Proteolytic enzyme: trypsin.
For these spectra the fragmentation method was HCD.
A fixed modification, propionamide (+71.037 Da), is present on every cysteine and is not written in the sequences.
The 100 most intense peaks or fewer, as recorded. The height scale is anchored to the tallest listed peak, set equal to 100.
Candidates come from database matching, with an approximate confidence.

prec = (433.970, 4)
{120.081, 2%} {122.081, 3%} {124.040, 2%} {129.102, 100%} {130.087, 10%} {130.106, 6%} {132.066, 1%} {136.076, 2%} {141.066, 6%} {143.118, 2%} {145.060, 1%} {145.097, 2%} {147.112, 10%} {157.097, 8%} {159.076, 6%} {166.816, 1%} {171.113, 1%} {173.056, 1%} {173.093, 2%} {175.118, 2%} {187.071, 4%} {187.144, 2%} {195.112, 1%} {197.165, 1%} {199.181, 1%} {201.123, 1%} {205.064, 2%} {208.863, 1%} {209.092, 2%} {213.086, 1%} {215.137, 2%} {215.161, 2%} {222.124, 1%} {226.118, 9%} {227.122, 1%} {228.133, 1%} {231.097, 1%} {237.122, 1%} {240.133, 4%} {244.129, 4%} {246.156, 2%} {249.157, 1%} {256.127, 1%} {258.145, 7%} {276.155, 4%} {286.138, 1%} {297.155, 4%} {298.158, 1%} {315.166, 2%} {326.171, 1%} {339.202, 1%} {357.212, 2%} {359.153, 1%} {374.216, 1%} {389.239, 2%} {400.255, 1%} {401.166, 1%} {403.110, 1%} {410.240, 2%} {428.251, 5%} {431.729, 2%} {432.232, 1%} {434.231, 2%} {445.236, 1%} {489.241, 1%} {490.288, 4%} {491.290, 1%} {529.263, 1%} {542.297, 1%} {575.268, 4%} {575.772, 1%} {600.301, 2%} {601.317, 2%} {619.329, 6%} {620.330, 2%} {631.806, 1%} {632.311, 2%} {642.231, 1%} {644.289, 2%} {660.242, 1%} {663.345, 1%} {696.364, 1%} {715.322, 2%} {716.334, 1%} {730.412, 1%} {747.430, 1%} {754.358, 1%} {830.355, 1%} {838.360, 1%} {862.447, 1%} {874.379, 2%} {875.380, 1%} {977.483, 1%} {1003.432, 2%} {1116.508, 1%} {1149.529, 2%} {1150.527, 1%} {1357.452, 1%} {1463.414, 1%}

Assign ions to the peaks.
y1 +K = 147.112 | y2 +E = 276.155 | y3 +I = 389.239 | y4 +T = 490.288 | y5 +E = 619.329 | y6 +K = 747.430 | y6(2+) = 374.216 | y7 +D = 862.447 | y7(2+) = 431.729 | y8 +D = 977.483 | y8(2+) = 489.241 | y10 +GD = 1149.529 | y10(2+) = 575.268 | y11(2+) +I = 631.806 | b2 +GV = 157.097 | b3 +A = 228.133 | y1-NH3 = 130.087 | y2-H2O = 258.145 | y5-H2O = 601.317 | a2 = 129.102 | internal VA-CO = 143.118 | internal GD-CO = 145.060 | internal AD-CO = 159.076 | internal VA = 171.113 | internal GD = 173.056 | internal AD = 187.071 | internal ET-H2O = 213.086 | internal ET = 231.097 | internal DK = 244.129 | internal VAD = 286.138 | internal ADK = 315.166 | internal DKI = 357.212 | internal IGDD = 401.166 | internal GDDD = 403.110 | internal ADKI = 428.251 | a2 iso1 = 130.106 | y7(2+) iso1 = 432.232 | y4 iso1 = 491.290 | y10(2+) iso1 = 575.772 | y5 iso1 = 620.330 | y10 iso1 = 1150.527

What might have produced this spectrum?
1. GVADKIGDDDKETIEK - very strong, 99%

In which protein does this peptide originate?
Uncharacterized protein (PANT1444_LOCUS8548, A0A7S0EII7, Phaeocystis antarctica), residues 599 to 614.

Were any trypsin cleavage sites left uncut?
2 missed, following K5 and K11.

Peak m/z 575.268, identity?
The signal at m/z 575.268 corresponds to y10(2+), namely the last 10 residues (GDDDKETIEK), charge 2+.